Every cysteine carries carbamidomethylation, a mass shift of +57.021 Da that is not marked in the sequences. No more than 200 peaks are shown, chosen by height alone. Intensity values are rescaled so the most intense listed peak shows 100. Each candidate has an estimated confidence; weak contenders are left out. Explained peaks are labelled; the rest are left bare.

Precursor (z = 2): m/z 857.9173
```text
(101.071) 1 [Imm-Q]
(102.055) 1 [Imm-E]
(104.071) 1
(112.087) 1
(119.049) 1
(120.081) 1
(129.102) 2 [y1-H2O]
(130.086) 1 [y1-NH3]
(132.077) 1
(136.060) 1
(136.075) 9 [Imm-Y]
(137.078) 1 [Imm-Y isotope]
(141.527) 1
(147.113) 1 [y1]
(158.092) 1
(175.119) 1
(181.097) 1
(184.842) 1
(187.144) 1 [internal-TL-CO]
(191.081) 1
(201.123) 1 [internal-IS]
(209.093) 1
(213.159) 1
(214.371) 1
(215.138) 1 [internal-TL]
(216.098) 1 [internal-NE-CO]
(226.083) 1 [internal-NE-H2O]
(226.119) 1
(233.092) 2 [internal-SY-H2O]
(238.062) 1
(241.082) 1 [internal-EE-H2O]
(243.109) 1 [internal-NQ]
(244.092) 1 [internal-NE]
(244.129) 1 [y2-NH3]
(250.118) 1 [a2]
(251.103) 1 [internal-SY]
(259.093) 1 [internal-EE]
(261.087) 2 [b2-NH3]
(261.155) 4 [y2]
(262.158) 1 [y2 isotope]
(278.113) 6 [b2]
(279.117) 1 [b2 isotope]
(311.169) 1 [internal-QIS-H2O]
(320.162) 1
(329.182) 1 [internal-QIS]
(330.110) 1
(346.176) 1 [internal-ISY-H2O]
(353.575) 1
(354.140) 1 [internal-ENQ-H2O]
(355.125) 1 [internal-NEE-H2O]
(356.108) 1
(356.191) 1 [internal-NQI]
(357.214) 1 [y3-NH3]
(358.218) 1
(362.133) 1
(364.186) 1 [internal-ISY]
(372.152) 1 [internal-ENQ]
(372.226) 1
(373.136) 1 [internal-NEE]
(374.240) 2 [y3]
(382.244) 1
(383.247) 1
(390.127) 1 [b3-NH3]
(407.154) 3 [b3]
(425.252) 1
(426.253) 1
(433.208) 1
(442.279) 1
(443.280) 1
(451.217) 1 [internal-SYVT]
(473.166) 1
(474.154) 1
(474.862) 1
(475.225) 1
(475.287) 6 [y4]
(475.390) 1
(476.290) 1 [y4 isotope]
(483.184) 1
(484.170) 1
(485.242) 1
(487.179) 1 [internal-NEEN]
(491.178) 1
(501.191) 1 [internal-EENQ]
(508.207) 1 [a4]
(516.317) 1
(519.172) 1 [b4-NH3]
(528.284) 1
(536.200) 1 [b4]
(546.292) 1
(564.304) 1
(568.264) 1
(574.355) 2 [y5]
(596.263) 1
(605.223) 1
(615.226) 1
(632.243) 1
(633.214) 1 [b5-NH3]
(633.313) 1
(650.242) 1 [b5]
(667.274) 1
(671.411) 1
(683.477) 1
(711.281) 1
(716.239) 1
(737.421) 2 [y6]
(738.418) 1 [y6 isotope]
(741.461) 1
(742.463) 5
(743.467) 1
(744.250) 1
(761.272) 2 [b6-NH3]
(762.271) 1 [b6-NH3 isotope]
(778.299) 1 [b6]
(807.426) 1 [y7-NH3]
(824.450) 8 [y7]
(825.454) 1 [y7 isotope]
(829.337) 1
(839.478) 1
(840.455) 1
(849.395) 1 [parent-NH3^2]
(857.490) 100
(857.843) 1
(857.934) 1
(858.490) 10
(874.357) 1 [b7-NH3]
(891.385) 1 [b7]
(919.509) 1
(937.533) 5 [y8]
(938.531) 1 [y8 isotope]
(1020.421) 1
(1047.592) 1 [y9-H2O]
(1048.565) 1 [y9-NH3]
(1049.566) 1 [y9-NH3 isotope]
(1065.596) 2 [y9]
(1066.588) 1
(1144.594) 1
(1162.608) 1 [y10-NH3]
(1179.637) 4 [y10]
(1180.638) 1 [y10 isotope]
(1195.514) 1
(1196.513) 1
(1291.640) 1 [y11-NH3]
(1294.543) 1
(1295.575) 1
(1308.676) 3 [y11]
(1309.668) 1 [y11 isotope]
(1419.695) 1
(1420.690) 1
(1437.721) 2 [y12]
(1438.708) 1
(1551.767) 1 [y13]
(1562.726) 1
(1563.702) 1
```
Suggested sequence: YNEENQISYVTLNK [0.99]
PTMs: none
Chemical formula: C75H115N19O27
Theoretical neutral mass: 1713.8210 Da
Explained intensity: 40%
Backbone bonds with an ion: 13 of 13
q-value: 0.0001
Stretches of unproven order: none

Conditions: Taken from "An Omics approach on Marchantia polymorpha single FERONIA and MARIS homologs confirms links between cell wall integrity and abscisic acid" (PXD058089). This one is from Marchantia polymorpha. The proteins underwent trypsin digestion. Precursors were fragmented using HCD; instrument: Q Exactive Plus.